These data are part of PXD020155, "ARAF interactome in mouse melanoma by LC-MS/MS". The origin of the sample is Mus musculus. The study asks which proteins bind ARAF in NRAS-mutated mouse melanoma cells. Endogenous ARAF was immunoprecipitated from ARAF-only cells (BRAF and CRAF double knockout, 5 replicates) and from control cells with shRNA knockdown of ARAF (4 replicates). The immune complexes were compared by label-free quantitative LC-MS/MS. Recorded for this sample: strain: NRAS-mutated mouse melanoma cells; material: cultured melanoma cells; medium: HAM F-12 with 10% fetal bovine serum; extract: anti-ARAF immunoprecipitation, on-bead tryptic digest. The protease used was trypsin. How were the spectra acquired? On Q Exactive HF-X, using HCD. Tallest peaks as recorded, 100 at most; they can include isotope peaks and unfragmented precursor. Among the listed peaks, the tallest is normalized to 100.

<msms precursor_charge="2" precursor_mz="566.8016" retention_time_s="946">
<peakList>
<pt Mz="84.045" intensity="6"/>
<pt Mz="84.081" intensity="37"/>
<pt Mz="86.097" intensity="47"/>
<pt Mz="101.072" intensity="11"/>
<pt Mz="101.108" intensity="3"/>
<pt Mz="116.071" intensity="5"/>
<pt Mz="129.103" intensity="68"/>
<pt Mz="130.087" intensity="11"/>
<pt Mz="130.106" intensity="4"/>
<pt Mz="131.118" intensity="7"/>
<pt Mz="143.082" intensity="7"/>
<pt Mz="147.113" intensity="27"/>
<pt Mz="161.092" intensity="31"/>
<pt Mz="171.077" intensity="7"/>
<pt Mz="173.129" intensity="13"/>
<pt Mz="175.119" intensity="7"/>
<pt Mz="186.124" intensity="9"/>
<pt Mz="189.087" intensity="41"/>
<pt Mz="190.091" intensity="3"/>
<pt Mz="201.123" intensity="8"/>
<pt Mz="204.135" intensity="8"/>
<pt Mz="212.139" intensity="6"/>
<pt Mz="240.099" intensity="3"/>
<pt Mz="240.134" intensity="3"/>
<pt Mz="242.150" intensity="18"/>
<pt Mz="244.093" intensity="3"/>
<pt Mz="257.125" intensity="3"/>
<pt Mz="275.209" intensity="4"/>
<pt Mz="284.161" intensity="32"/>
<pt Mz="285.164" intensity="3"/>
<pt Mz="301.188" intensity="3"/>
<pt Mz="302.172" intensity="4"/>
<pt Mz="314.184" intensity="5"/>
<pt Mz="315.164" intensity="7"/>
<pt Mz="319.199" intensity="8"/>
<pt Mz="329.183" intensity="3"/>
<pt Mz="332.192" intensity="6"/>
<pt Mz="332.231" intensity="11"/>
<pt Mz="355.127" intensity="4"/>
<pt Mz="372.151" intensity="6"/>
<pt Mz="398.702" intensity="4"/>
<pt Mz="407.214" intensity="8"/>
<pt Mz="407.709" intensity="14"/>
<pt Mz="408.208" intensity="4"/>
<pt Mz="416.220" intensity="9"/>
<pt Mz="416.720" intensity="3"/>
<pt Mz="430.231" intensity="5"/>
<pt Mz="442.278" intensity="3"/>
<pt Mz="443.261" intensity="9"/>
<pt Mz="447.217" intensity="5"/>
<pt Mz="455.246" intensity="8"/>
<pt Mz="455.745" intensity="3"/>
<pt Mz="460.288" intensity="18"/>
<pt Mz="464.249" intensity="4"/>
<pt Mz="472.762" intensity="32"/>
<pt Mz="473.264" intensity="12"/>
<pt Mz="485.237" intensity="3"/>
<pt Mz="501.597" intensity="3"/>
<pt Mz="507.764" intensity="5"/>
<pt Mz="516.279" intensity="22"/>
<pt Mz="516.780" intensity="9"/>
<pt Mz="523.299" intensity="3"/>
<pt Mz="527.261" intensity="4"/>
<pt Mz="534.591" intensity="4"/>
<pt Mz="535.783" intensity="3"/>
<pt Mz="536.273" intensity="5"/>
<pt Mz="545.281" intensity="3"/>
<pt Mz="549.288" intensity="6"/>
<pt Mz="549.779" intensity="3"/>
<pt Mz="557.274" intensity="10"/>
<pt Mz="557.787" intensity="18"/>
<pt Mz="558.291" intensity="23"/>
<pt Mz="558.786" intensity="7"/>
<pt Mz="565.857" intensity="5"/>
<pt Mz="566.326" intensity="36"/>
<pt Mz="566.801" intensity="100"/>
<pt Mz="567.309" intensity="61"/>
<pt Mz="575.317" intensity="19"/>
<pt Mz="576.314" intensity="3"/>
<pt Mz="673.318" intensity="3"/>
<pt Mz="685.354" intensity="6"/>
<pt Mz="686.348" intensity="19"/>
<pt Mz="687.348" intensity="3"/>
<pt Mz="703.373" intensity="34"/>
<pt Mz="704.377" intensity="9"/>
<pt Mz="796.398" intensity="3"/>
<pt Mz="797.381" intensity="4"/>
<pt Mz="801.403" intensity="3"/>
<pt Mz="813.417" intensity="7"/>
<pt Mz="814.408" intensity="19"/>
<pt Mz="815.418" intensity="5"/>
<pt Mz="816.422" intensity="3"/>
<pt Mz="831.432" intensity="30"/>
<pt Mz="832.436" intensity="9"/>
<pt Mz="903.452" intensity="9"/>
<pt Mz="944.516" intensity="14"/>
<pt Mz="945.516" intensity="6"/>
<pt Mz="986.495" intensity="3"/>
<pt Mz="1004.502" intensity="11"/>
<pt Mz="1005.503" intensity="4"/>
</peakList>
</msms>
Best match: TSLQQDQGKK
Conf.: 0.99
Also possible: none found
Modifications: none; Monoisotopic mass: 1131.5884 Da; Precursor mass error: +0.2 ppm; Share of listed intensity explained: 74%; Bonds covered: 9 of 9; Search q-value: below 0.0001; Taxon: Mus musculus; Stretches of unproven order: none
Marked peaks: 566.801 [p(2+)] | 129.103 [y1-H2O] | 86.097 [Imm-L/I] | 189.087 [b2] | 84.081 [Imm-K-NH3] | 703.373 [y6] | 472.762 [y8(2+)] | 284.161 [b3-H2O] | 161.092 [a2] | 831.432 [y7] | 147.113 [y1] | 558.291 [b5] | 516.279 [y9(2+)] | 814.408 [y7-NH3] | 575.317 [y5] | 686.348 [y6-NH3] | 460.288 [y4] | 242.150 [int(LQ)] | 407.709 [y7-NH3(2+)] | 944.516 [y8] | 173.129 [int(SL-CO)] | 473.264 [y8(2+) M+1] | 332.231 [y3] | 130.087 [y1-NH3] | 101.072 [Imm-Q] | 516.780 [y9(2+) M+1] | 443.261 [y4-NH3] | 186.124 [int(GK)] | 416.220 [y7(2+)] | 832.436 [y7 M+1] | 704.377 [y6 M+1] | 407.214 [y7-H2O(2+)] | 201.123 [int(SL)] | 171.077 [b2-H2O] | 813.417 [y7-H2O] | 945.516 [y8 M+1] | 372.151 [int(QQD)] | 84.045 [Imm-Q-NH3] | 815.418 [y7-NH3 M+1] | 507.764 [y9-NH3(2+)] | 314.184 [int(QGK)] | 430.231 [b4] | 408.208 [y7-NH3(2+) M+1] | 302.172 [b3] | 275.209 [y2] | 130.106 [y1-H2O M+1] | 464.249 [y8-NH3(2+)] | 101.108 [Imm-K] | 442.278 [y4-H2O] | 329.183 [int(SLQ)] | 816.422 [y7-NH3 M+2] | 257.125 [int(QQ)] | 986.495 [b9] | 244.093 [int(QD)] | 687.348 [y6-NH3 M+1] | 416.720 [y7(2+) M+1] | 485.237 [b9-NH3(2+)] | 190.091 [b2 M+1] | 673.318 [b6] | 285.164 [b3-H2O M+1]